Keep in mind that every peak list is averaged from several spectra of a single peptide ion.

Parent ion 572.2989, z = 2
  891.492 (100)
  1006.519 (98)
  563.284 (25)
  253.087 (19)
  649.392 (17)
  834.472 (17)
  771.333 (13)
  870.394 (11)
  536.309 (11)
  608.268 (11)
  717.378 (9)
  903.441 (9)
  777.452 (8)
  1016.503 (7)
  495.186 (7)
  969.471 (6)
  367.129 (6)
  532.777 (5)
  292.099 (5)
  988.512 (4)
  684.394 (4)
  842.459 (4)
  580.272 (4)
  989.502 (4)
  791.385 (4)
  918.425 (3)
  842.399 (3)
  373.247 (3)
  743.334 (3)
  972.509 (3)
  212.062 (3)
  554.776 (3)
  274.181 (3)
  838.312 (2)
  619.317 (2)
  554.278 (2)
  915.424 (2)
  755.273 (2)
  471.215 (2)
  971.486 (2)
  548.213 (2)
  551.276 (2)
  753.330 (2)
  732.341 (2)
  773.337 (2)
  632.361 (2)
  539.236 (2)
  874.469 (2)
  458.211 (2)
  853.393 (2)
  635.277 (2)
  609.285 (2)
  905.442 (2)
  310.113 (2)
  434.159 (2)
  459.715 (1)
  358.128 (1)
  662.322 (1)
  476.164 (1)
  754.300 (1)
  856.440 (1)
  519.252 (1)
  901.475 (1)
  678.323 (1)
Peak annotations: 274.18 (y2), 373.25 (y3), 536.31 (y4), 649.39 (y5), 777.45 (y6), 834.47 (y7), 891.49 (y8), 1006.52 (y9), 253.09 (b2), 310.11 (b3), 367.13 (b4), 495.19 (b5), 608.27 (b6), 771.33 (b7), 870.39 (b8), 969.47 (b9), 632.36 (y5-NH3), 874.47 (y8-NH3), 988.51 (y9-H2O), 989.50 (y9-NH3), 292.10 (b3-H2O), 753.33 (b7-H2O), 754.30 (b7-NH3), 580.27 (a6), 743.33 (a7), 842.40 (a8), 563.28 (prec-H2O²⁺), 358.13 (int. DGGQ)
Candidate sequences:
  HDGGQLYVVR (0.99)
Modifications: none; Bond coverage: 9 of 9; Order taken from the database: none

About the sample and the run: Source organism: Zea mays. Fragmentation method: CID.